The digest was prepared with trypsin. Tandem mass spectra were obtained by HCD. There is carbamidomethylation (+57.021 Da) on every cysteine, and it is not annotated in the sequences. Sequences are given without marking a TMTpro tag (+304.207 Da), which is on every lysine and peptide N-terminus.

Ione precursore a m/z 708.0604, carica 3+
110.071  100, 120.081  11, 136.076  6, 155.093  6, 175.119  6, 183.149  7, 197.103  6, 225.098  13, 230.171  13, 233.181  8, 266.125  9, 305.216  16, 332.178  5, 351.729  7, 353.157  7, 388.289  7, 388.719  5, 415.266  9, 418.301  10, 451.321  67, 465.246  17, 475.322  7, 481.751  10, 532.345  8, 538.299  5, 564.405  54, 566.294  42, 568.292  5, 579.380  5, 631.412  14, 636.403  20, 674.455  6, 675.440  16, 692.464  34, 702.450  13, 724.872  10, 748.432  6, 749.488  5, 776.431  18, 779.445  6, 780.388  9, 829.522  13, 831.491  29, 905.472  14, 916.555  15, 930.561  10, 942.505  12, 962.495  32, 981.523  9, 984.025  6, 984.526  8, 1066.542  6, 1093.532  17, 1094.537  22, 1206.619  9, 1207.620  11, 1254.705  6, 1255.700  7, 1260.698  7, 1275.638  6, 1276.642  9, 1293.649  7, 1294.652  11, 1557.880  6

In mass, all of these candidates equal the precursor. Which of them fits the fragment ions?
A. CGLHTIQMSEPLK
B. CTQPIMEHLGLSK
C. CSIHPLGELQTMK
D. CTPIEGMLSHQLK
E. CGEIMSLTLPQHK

D; CTPIEGMLSHQLK.

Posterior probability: 0.99
Assignments:
- y1, 451.32
- y2, 564.41
- y3, 692.46
- y4, 829.52
- y4²⁺, 415.27
- y5, 916.56
- b1, 465.25
- b2, 566.29
- b4, 776.43
- b5, 905.47
- b6, 962.50
- b7, 1093.53
- b8, 1206.62
- b9, 1293.65
- y3-H2O, 674.46
- y3-NH3, 675.44
- b9-H2O, 1275.64
- a2, 538.30
- a4, 748.43
- internal SH-CO, 197.10
- internal SH, 225.10
- internal HQ, 266.13
- internal SHQ, 353.16
- Imm-H, 110.07
- whole tag, 305.22
- b7 M+1, 1094.54
- b8 M+1, 1207.62